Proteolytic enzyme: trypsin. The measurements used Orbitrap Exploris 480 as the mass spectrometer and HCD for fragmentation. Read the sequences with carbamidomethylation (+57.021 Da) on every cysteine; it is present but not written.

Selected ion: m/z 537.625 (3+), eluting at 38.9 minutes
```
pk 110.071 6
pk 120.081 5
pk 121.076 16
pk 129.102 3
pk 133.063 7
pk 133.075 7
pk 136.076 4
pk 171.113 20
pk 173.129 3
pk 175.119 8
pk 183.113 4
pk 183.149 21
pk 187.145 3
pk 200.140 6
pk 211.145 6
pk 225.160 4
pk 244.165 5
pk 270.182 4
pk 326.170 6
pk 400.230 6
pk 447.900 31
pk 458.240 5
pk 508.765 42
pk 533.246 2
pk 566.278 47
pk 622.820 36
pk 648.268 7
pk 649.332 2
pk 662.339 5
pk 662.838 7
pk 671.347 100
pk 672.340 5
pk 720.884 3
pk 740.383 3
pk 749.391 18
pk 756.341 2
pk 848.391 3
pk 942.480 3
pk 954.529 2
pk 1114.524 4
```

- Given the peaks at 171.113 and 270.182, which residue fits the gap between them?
  Observed 99.069, residue mass 99.068, matched to valine (V).

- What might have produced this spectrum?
  IGVPLDTGTSNRPGAR
Conf.: almost certain, 99%

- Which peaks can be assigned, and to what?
  175.12,y1
400.23,y4
458.24,y9^2
508.77,y10^2
566.28,y11^2
622.82,y12^2
671.35,y13^2
447.90,y13^3
720.88,y14^2
749.39,y15^2
171.11,b2
270.18,b3
740.38,y7-17
1114.52,y11-17
662.34,y13-18^2
662.84,y13-17^2
183.15,internal PL-28
211.15,internal PL
326.17,internal PLD